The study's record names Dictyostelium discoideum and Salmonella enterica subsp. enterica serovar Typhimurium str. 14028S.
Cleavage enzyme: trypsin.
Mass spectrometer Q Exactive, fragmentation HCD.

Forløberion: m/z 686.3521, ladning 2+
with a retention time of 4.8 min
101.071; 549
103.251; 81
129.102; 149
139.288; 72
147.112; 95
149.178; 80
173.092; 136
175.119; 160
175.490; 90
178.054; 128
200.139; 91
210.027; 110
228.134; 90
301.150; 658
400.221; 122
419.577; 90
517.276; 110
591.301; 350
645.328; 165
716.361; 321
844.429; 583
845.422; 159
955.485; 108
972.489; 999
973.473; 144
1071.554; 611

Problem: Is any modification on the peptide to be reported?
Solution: None to report.

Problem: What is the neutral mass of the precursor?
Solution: The calculation (m/z − 1.00728) × 2 returns 1370.690 Da.

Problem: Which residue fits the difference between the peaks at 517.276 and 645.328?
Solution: Difference 128.052, in line with glutamine (Q) (residue mass 128.059).

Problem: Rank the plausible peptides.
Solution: TAQVQQAQENVR (99%)

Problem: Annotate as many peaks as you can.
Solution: 101.071 immonium Q; 173.092 b2; 175.119 y1; 200.139 internal QV-28; 228.134 internal QV; 301.150 b3; 400.221 b4; 517.276 y4; 591.301 y10-18(2+); 645.328 y5; 716.361 y6; 844.429 y7; 972.489 y8; 1071.554 y9